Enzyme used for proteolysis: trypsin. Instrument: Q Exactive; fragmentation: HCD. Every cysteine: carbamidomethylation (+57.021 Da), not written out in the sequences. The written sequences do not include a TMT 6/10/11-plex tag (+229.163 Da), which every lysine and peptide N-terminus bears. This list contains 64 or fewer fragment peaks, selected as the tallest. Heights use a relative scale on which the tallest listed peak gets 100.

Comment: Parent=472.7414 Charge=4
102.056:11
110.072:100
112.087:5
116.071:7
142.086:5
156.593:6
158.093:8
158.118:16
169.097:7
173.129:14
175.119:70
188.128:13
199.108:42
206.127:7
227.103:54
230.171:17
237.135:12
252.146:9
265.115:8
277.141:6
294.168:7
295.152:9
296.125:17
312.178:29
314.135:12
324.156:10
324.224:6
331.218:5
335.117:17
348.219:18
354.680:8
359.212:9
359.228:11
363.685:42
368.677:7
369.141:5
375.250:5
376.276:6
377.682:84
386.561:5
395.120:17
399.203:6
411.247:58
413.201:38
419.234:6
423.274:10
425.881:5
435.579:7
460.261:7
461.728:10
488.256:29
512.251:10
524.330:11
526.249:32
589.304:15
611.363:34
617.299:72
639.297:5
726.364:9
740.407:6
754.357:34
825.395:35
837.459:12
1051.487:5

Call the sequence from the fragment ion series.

Precursor m/z = 472.7414, charge = 4+, neutral mass = 1886.936 Da.

y series read C-terminus first; origin at water plus a proton (19.018):
y1 175.119: +156.101 = R
y2 312.178: +137.059 = H
y3 411.247: +99.069 = V
y4 524.330: +113.083 = L/I
y5 611.363: +87.033 = S
y6 740.407: +129.044 = E
y7 837.459: +97.052 = P
Subtracting the last y ion from MH+: 1050.48 = residues not identified by this step

b ladder as read from the N-terminus, with a proton (1.007) as the base:
b1 359.212: +358.205 = E with the terminal +229.16
b2 488.256: +129.044 = E
b3 617.299: +129.043 = E
b4 754.357: +137.058 = H
b5 825.395: +71.038 = A
b7 1051.487: +226.092 = a gap that fits E + P (order open)

Together the steps give EEEHA{226.092}PESLVHR, with each open stretch written as its mass. L stands for leucine or isoleucine, which have the same mass.

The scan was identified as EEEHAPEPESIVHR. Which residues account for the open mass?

226.092: PE, 226.095 by calculation
Its calculated mass is 1886.933 Da, and the precursor gives 1886.936.

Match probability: 99%
Fragment annotation:
Imm-H 110.072
b4^2 377.682
b3 617.299
y1 175.119
y3 411.247
internal PE 227.103
internal PE-CO 199.108
b5^2 413.201
b5 825.395
y5 611.363
b4 754.357
b7^2 526.249
y2 312.178
b2 488.256
internal PES-H2O 296.125
intact tag 230.171
a3 589.304
internal PES 314.135
internal VH 237.135
y7 837.459
y4 524.330
Imm-E 102.056
b6^2 461.728
internal PEP 324.156
a4 726.364
y2-NH3 295.152
b1 359.212
y1-NH3 158.093
b4-H2O^2 368.677
y3^2 206.127
internal AP 169.097
y2-H2O 294.168
a2 460.261
y2^2 156.593
y6 740.407
y7^2 419.234
a1 331.218
b7 1051.487
b9^2 639.297
Imm-R-NH3 112.087